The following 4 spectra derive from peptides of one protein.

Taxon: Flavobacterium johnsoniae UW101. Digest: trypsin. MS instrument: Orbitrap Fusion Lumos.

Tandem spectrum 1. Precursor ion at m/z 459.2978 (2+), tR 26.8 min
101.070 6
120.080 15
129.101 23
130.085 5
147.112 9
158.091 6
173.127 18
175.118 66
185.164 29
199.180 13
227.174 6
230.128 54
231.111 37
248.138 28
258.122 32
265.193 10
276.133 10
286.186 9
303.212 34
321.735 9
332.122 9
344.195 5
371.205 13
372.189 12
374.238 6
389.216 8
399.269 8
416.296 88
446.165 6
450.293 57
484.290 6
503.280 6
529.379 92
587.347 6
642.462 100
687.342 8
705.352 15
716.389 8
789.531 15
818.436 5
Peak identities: 101.070 a1; 120.080 imm. F; 158.091 y1-NH3; 175.118 y1; 199.180 internal LI-CO; 227.174 internal LI; 248.138 a2; 258.122 b2-H2O; 265.193 y4++; 276.133 b2; 286.186 y2-NH3; 303.212 y2; 321.735 y5++; 371.205 b3-H2O; 372.189 b3-NH3; 389.216 b3; 399.269 y3-NH3; 416.296 y3; 450.293 precursor-H2O++; 484.290 b4-H2O; 529.379 y4; 642.462 y5; 789.531 y6
Leading candidate: QFLIIKR - 99%

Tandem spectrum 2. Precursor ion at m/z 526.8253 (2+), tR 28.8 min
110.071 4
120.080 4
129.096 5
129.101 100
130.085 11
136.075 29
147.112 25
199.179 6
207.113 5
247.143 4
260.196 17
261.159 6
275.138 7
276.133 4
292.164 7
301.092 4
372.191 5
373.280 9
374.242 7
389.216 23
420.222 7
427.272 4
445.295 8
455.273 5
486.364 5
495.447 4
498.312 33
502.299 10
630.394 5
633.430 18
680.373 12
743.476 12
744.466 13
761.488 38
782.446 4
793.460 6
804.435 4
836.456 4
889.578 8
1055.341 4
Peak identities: 120.080 imm. F; 129.101 y1-H2O; 130.085 y1-NH3; 136.075 imm. Y; 147.112 y1; 260.196 y2; 261.159 internal FL; 275.138 b2-NH3; 276.133 internal QF; 292.164 b2; 373.280 y3; 374.242 internal FLI; 389.216 internal QFL; 420.222 b3; 445.295 y7++; 486.364 y4; 502.299 internal QFLI; 633.430 y5; 680.373 b5; 744.466 y6-NH3; 761.488 y6; 793.460 b6; 889.578 y7
Leading candidate: YKQFLIIK - 99%

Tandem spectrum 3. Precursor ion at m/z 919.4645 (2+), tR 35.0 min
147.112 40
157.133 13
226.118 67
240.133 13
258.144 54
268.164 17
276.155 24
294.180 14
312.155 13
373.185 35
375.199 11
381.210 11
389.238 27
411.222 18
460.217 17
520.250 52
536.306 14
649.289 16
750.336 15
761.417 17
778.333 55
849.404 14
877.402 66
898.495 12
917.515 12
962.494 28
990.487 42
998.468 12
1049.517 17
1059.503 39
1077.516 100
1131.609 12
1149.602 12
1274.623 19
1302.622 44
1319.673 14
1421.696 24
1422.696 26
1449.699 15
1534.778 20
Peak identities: 147.112 y1; 226.118 internal PQ; 258.144 y2-H2O; 276.155 y2; 373.185 internal PQF; 389.238 y3; 460.217 internal SPQF; 520.250 b4; 536.306 y4; 649.289 b5; 750.336 a6; 761.417 y6; 778.333 b6; 849.404 a7; 877.402 b7; 962.494 a8; 990.487 b8; 1049.517 a9; 1059.503 b9-H2O; 1077.516 b9; 1302.622 b11; 1421.696 a12; 1422.696 a12 isotope; 1449.699 b12
Leading candidate: RFTDEEVLSPQFLEK - 99%

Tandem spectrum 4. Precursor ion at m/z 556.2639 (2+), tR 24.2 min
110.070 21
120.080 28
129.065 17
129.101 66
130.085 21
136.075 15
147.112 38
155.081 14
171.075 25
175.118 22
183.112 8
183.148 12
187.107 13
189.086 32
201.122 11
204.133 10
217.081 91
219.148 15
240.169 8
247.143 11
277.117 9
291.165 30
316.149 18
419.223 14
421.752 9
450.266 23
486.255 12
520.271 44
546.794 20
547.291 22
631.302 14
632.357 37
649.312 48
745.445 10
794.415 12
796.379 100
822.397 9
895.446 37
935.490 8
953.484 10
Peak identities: 120.080 imm. F; 129.101 y1-H2O; 130.085 y1-NH3; 147.112 y1; 187.107 y2-NH3; 189.086 a2; 204.133 y2; 217.081 b2; 219.148 internal VF-CO; 247.143 internal VF; 277.117 internal FE; 291.165 y3; 316.149 b3; 419.223 y4; 520.271 y5; 631.302 y6-H2O; 649.312 y6; 796.379 y7; 895.446 y8
Leading candidate: TDVFETQSGK - 99%

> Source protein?
TIGR02453 family protein (Fjoh_0867, A5FLM2).

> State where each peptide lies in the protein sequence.
TDVFETQSGK (55-64), YKQFLIIK (179-186), QFLIIKR (181-187), RFTDEEVLSPQFLEK (187-201).

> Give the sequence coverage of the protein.
That is 33 of 230 residues, so 14%.